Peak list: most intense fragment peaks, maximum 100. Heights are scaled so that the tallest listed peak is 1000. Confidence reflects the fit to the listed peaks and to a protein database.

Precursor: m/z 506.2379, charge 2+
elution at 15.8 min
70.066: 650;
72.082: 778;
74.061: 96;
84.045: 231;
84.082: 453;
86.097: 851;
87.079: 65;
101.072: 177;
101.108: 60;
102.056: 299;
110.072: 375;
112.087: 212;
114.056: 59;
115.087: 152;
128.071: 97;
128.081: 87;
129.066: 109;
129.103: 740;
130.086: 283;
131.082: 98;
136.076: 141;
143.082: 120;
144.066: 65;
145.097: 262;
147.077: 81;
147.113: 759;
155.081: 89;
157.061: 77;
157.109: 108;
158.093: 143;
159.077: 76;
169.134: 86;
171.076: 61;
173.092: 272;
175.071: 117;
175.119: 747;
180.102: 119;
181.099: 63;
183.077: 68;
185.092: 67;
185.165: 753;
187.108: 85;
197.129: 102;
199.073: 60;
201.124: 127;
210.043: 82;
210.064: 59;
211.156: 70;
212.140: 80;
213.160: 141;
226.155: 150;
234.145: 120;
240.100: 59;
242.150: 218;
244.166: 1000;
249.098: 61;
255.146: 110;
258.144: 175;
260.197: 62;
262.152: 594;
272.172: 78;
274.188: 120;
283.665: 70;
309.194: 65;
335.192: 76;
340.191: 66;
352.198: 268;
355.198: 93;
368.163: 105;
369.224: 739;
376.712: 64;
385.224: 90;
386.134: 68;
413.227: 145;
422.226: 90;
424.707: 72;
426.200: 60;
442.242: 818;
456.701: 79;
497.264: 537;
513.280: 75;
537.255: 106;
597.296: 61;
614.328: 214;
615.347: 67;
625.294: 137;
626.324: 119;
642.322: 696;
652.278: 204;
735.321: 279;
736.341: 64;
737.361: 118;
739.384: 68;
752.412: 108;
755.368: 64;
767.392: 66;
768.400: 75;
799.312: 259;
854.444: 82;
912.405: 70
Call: VLM[Oxidation]DDSTSK
Certainty: 99%
Lower-ranked matches: nothing close
Modifications: oxidation on M3
Precursor mass error: +2.2 ppm
Intensity explained: 31%
Backbone bonds with an ion: 8 of 8
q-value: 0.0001
Species: Caenorhabditis elegans
Neutral mass: 1010.461 Da
Fragment ions:
y1 147.113
y2 234.145
y3 335.192
y4 422.226
y5 537.255
y6 652.278
y7 799.312
y8 912.405
y8^2 456.701
b2 213.160
y1-H2O 129.103
y1-NH3 130.086
y7-CH4SO 735.321
y8-CH4SO^2 424.707
a2 185.165
Imm-V 72.082
Imm-T 74.061
Imm-K-NH3 84.082
Imm-L/I 86.097
Imm-K 101.108

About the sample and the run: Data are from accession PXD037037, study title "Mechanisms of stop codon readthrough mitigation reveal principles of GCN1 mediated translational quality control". The study covers Caenorhabditis elegans and Homo sapiens. Proteolytic enzyme: trypsin. Measured on Q Exactive HF (HCD).